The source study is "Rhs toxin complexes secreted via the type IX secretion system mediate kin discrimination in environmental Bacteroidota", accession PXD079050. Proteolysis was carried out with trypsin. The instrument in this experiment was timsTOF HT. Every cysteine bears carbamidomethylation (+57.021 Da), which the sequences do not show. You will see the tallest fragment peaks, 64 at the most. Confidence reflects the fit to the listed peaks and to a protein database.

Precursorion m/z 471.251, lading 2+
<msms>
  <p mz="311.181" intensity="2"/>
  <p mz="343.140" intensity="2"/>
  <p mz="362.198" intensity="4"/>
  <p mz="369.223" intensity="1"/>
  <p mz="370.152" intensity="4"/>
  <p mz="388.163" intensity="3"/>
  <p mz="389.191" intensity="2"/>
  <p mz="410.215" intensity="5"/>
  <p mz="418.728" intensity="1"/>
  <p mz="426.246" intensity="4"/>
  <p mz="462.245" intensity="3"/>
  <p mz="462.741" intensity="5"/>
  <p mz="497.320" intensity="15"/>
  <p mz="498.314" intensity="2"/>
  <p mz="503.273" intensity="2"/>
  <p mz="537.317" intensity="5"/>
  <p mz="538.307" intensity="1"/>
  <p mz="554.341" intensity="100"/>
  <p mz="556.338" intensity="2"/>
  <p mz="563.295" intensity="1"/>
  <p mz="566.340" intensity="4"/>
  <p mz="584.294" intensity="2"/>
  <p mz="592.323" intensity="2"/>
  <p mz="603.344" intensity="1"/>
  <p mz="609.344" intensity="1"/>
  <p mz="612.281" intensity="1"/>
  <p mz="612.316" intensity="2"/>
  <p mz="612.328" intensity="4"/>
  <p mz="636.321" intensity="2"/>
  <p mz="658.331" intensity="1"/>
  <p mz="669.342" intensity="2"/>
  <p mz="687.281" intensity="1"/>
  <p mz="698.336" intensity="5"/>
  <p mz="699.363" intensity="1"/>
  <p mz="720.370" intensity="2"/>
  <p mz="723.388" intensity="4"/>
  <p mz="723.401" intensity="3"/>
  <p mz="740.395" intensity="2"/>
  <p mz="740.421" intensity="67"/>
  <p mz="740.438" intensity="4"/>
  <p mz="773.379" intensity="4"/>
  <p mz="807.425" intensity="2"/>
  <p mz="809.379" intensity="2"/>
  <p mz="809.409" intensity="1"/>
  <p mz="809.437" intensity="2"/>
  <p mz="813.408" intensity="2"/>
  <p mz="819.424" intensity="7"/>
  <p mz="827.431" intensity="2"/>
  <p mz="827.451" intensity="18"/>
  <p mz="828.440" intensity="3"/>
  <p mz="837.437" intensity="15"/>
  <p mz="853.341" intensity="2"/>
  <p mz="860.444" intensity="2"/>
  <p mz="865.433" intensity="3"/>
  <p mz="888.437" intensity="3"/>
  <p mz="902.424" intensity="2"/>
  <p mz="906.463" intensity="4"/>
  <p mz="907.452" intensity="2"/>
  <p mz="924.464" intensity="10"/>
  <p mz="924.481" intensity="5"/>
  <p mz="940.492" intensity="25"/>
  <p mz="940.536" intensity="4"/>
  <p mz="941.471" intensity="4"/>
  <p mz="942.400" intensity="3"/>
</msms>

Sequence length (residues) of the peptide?
Residues: 8.

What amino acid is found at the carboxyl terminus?
K, lysine.

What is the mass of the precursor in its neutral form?
Mass (neutral) 940.487 Da, computed as (m/z − 1.00728) × 2.

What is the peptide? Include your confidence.
NSWGPRPK, 99%

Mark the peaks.
311.181 is GPR internal, 362.198 is y6-NH3^2, 370.152 is b3-H2O, 388.163 is b3, 389.191 is b7-H2O^2, 462.245 is prec-H2O^2, 462.741 is prec-NH3^2, 497.320 is y4, 537.317 is y5-NH3, 554.341 is y5, 698.336 is b6, 723.388 is y6-NH3, 740.421 is y6, 809.437 is y7-H2O, 827.451 is y7

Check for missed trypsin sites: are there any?
No missed cleavages.

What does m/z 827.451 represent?
The signal at m/z 827.451 corresponds to y7, namely the last 7 residues (SWGPRPK), charge 1+.

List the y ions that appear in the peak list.
y4, y5, y6 and y7.

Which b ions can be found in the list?
b3 and b6.